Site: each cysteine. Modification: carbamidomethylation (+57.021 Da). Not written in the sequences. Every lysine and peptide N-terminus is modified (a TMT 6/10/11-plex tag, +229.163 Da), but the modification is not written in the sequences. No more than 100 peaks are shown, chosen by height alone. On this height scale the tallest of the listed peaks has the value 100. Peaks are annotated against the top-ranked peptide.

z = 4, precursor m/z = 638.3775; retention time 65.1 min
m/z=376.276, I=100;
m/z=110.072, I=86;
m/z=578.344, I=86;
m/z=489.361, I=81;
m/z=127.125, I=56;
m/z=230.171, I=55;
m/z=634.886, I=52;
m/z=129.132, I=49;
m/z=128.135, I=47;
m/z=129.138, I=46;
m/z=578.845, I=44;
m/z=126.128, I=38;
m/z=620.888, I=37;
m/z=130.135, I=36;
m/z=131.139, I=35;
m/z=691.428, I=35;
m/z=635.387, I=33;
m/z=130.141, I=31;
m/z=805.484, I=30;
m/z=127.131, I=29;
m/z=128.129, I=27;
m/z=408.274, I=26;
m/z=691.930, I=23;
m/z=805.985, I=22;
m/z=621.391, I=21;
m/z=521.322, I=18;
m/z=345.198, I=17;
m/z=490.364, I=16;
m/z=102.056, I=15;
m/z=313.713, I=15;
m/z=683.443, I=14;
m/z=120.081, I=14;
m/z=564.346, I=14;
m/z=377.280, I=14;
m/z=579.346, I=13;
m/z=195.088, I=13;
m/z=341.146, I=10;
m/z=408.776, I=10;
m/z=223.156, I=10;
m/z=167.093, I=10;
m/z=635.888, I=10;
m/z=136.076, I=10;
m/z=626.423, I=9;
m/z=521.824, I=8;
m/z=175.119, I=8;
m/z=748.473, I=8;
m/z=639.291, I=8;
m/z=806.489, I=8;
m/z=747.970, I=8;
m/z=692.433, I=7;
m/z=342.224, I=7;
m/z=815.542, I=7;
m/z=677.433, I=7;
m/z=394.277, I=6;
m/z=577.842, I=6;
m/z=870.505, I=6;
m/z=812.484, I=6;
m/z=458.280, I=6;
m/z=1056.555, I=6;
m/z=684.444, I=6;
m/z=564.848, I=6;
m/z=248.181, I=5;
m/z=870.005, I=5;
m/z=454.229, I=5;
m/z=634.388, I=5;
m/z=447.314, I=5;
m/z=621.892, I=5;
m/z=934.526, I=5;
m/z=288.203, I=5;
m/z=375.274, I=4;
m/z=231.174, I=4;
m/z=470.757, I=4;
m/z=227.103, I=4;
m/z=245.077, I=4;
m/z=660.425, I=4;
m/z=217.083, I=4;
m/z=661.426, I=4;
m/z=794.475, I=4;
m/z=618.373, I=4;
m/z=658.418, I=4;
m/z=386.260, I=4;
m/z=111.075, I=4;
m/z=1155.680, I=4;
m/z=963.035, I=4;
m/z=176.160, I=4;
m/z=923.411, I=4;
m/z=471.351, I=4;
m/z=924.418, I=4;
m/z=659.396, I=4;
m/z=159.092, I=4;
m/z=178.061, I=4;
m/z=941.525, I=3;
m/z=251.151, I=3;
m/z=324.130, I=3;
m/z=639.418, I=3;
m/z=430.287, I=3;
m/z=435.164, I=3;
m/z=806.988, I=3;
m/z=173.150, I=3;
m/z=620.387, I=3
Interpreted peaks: y1 at 376.276 | imm. H at 110.072 | b6++ at 578.344 | y2 at 489.361 | reporter ion at 127.125 | tag ion at 230.171 | b7++ at 634.886 | reporter ion at 129.132 | reporter ion at 128.135 | reporter ion at 129.138 | b6++ isotope at 578.845 | reporter ion at 126.128 | reporter ion at 130.135 | reporter ion at 131.139 | b8++ at 691.428 | b7++ isotope at 635.387 | reporter ion at 130.141 | b10++ at 805.484 | reporter ion at 127.131 | reporter ion at 128.129 | b3++ at 408.274 | b8++ isotope at 691.930 | b10++ isotope at 805.985 | b5++ at 521.322 | b1 at 345.198 | y2 isotope at 490.364 | imm. E at 102.056 | y3++ at 313.713 | y4 at 683.443 | y1 isotope at 377.280 | b6++ 2nd isotope at 579.346 | internal GH at 195.088 | internal PEN at 341.146 | b3++ isotope at 408.776 | internal HI-CO at 223.156 | internal GH-CO at 167.093 | b7++ 2nd isotope at 635.888 | y3 at 626.423 | b5++ isotope at 521.824 | b9++ isotope at 748.473 | b10++ 2nd isotope at 806.489 | b9++ at 747.970 | b8++ 2nd isotope at 692.433 | y4++ at 342.224 | b3 at 815.542 | b11++ isotope at 870.505 | y5 at 812.484 | b2 at 458.280 | y7 at 1056.555 | y4 isotope at 684.444 | b11++ at 870.005 | internal PENI at 454.229 | b12++ at 934.526 | tag ion isotope at 231.174 | internal PE at 227.103 | internal DE at 245.077 | internal DE-CO at 217.083 | y5-H2O at 794.475 | imm. H isotope at 111.075 | b6 at 1155.680 | b13++ at 963.035 | y2-H2O at 471.351 | y6 at 941.525 | internal HI at 251.151 | internal EGH at 324.130 | a2 at 430.287 | b10++ 3rd isotope at 806.988
Best hit: DLKPENILLDEEGHIK
Posterior probability: 99%
Molecular formula: C106[13C]12H195N24[15N]3O34 | Theoretical neutral mass: 2549.4673 Da | Error: +5.3 ppm | Explained intensity: 86% | Bond coverage: 14 of 15 | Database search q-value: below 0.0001 | Order taken from the database: P4-E5

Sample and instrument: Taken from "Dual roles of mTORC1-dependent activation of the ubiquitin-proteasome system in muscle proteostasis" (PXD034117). The sample is from Mus musculus. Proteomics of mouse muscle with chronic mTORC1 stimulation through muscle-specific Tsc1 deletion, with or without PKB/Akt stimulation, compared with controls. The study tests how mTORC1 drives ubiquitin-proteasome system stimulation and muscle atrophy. Sample conditions: material: skeletal muscle. The proteins were cleaved with trypsin. Mass spectrometer: Q Exactive HF.